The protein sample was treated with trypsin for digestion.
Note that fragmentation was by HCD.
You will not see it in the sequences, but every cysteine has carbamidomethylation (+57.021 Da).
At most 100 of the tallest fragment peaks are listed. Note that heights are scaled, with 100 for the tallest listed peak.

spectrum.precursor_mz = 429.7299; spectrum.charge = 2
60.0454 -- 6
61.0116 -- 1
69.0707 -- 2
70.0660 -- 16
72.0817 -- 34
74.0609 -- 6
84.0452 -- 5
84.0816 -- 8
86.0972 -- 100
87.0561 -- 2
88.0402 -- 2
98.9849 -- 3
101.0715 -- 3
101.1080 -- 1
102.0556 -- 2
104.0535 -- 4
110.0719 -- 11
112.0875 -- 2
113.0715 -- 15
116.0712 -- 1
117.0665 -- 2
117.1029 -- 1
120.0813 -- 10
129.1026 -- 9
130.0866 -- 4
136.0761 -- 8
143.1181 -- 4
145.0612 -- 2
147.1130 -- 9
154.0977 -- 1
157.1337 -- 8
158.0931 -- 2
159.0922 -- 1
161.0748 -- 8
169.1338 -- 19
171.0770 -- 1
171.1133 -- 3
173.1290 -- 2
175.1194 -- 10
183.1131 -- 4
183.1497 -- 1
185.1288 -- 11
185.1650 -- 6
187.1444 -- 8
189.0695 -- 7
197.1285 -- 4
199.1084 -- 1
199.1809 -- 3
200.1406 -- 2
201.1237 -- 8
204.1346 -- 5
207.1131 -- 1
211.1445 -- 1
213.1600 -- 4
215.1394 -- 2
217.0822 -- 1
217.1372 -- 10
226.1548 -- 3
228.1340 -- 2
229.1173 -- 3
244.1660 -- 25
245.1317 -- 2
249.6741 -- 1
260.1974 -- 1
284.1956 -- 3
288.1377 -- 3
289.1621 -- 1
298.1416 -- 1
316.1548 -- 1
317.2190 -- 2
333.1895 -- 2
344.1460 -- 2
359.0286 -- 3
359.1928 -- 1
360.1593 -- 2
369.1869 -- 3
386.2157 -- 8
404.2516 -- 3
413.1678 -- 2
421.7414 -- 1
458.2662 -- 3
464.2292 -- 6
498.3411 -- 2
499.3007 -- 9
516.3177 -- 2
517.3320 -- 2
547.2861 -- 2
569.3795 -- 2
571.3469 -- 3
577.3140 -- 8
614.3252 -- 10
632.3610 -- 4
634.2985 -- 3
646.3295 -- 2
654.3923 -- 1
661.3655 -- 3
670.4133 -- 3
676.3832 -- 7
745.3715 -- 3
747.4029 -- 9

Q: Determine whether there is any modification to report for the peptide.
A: No, nothing to report.

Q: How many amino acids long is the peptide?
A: 7 residues in total.

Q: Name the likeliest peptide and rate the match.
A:
1. LMDIPNR, probability 99%

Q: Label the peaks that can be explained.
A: 175.12 -> y1, 289.16 -> y2, 386.22 -> y3, 499.30 -> y4, 614.33 -> y5, 745.37 -> y6, 245.13 -> b2, 360.16 -> b3, 158.09 -> y1-17, 369.19 -> y3-17, 217.14 -> a2, 70.07 -> imm(P), 86.10 -> imm(L/I), 87.06 -> imm(N), 88.04 -> imm(D), 104.05 -> imm(M), 112.09 -> imm(R-17)